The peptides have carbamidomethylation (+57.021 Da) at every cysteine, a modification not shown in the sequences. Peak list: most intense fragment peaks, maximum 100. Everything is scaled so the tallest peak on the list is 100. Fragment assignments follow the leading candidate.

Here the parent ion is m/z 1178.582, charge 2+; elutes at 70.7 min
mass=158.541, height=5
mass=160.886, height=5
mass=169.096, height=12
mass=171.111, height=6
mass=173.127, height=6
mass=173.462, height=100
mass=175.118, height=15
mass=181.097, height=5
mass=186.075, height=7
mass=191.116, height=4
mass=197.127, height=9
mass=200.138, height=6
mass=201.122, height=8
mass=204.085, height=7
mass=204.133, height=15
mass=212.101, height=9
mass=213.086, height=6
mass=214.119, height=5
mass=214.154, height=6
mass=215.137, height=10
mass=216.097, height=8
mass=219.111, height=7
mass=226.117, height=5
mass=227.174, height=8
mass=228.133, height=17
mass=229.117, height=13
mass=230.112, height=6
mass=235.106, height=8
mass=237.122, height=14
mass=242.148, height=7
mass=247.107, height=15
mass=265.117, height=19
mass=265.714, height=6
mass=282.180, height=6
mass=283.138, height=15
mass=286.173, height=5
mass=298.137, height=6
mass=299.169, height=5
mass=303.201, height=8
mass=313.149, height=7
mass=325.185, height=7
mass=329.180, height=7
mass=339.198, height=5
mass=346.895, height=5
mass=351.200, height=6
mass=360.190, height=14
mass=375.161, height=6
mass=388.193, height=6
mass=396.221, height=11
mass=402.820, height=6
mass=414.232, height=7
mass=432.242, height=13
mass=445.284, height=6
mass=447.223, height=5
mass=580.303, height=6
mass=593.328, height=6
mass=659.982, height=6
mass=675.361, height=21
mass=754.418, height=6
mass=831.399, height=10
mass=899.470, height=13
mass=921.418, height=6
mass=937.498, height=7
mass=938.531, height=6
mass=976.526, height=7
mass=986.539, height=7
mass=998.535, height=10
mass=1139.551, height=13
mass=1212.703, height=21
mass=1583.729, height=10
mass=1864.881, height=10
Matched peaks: {"204.133": "y2 +GK", "303.201": "y3 +V", "432.242": "y4 +E", "675.361": "y7 +GSV", "937.498": "y9 +YV", "1139.551": "y11 +SD", "1583.729": "y15", "265.117": "b2 +YT", "286.173": "y3-NH3", "414.232": "y4-H2O", "247.107": "b2-H2O", "360.190": "b3-H2O", "237.122": "a2", "282.180": "internal PAI", "283.138": "internal NPA", "325.185": "internal INP", "329.180": "internal TIN", "396.221": "internal INPA"}
Best match: YTINPAICNGISDYVGSVEVGK
Certainty: fairly high
Mods: only the fixed ones
Theoretical neutral mass: 2355.1417 Da
Measured neutral mass: 2355.149 Da

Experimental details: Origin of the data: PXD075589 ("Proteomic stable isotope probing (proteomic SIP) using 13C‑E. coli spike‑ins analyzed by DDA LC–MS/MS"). Conditions of this sample: organism: mouse gut microbiome with Escherichia coli spike-in; material: feces peptides spiked with E. coli peptides; treatment: 13C-labeled E. coli peptide spike-in; dose: 50 atom% 13C. The protein sample was treated with trypsin for digestion. Peptides were fragmented with HCD and the spectra were recorded on Orbitrap Fusion.